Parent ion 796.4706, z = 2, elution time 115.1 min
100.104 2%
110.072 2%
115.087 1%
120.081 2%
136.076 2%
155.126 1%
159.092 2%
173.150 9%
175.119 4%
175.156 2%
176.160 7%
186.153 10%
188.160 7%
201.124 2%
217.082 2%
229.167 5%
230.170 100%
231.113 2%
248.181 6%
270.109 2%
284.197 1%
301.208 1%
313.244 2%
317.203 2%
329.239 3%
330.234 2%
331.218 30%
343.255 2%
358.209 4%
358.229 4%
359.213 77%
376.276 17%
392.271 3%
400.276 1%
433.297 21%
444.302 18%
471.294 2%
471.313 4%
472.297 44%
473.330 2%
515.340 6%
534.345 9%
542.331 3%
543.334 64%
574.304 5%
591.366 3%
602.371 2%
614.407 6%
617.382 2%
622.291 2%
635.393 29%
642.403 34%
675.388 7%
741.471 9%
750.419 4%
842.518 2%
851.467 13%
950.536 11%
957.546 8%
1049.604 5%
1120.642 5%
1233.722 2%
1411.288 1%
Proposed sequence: [+229.1629]-EIAVVTDTTGK[+229.1629]
Certainty: 99%
PTMs: a TMT 6/10/11-plex tag on the N-terminus and a TMT 6/10/11-plex tag on K11
Elemental formula: C64[13C]8H124N14[15N]2O23
Theoretical neutral mass: 1590.9234 Da
Share of listed intensity explained: 81%
Residues the ladder does not order: none
Marked peaks: [(201.124, "int. VT"), (217.082, "int. TD"), (230.170, "intact tag"), (284.197, "int. IAV"), (331.218, "a1+"), (359.213, "b1+"), (376.276, "y1+"), (433.297, "y2+"), (444.302, "a2+"), (472.297, "b2+"), (515.340, "a3+"), (534.345, "y3+"), (543.334, "b3+"), (614.407, "a4+"), (617.382, "y4-H2O+"), (635.393, "y4+"), (642.403, "b4+"), (741.471, "b5+"), (750.419, "y5+"), (842.518, "b6+"), (851.467, "y6+"), (950.536, "y7+"), (957.546, "b7+"), (1049.604, "y8+"), (1120.642, "y9+"), (1233.722, "y10+")]

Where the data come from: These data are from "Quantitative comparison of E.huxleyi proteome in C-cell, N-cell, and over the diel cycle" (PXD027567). Species sampled: Emiliania huxleyi. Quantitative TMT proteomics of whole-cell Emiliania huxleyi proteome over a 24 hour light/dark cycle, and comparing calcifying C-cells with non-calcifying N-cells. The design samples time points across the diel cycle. Cleaved with trypsin. Spectra from Q Exactive HF, fragmentation method HCD.